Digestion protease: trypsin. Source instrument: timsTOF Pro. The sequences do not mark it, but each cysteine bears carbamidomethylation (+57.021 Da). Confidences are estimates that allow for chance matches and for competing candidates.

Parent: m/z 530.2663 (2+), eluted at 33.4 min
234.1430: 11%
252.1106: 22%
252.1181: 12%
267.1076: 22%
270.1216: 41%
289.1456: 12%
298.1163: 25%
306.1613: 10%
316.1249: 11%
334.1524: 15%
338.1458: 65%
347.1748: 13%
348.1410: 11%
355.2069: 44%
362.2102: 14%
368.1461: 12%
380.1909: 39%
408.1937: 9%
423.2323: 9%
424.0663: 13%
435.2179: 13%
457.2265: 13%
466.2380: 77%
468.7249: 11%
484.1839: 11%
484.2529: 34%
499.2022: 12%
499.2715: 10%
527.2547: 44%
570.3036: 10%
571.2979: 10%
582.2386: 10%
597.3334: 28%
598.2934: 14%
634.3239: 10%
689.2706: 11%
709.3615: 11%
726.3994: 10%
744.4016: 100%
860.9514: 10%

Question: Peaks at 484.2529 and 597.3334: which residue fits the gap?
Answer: The gap amounts to 113.0805; the matching residue is leucine or isoleucine (L/I) at residue mass 113.0841.

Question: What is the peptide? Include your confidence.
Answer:
  EWFIEHAK, 0.95

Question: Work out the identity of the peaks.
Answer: 355.2069 y3, 484.2529 y4, 597.3334 y5, 744.4016 y6, 316.1249 b2, 466.2380 y4-H2O, 726.3994 y6-H2O, 457.2265 y7-NH3(2+), 298.1163 b2-H2O, 338.1458 internal-EHA, 380.1909 internal-IEH

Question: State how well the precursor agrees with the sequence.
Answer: The theoretical m/z is 530.2665, which gives an error of -0.5 ppm.

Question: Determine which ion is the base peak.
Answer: The identity of the m/z 744.4016 peak is y6: the last 6 residues (FIEHAK), charge 1+.

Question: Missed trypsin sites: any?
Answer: No missed sites.